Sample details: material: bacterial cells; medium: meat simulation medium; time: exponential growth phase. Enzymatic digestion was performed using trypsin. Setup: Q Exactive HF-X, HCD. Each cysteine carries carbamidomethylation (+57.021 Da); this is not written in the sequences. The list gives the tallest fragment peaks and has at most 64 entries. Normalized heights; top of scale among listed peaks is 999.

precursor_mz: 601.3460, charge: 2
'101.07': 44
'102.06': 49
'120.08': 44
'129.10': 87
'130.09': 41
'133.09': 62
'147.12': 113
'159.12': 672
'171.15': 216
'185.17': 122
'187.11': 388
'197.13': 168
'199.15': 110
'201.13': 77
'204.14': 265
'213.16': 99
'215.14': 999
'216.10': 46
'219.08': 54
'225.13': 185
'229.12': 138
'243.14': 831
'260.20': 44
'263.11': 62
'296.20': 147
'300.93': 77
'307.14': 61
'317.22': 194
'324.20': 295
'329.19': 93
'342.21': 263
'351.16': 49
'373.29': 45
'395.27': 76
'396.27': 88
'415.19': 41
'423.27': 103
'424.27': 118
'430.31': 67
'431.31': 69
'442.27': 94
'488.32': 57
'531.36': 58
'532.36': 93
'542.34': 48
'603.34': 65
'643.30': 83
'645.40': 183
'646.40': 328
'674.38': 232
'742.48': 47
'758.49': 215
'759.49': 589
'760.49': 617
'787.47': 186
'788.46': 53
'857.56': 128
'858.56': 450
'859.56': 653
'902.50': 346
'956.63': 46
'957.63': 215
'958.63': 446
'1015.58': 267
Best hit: SVIDIADDLIK, 99%
Modified residues: none
Elemental formula: C53H92N12O19
Monoisotopic mass: 1200.6602 Da
Matched intensity: 21%
Bonds covered: 9 of 10
Protein: Transcription-repair-coupling factor (mfd, A0A2X0SDE7)
Measured neutral mass: 1200.677 Da
Fragment assignments: 129.10 (y1-18) | 130.09 (y1-17) | 147.12 (y1) | 159.12 (a2) | 187.11 (b2) | 260.20 (y2) | 373.29 (y3) | 415.19 (internal-DIAD) | 488.32 (y4) | 603.34 (y5) | 674.38 (y6) | 787.47 (y7) | 902.50 (y8) | 1015.58 (y9)
Probably mixed in: ELVVLNTLLGK/2 at m/z 599.88, with 204.14 (y2) | 243.14 (b2) | 317.22 (y3) | 342.21 (b3) | 430.31 (y4) | 531.36 (y5) | 645.40 (y6) | 758.49 (y7) | 857.56 (y8) | 956.63 (y9)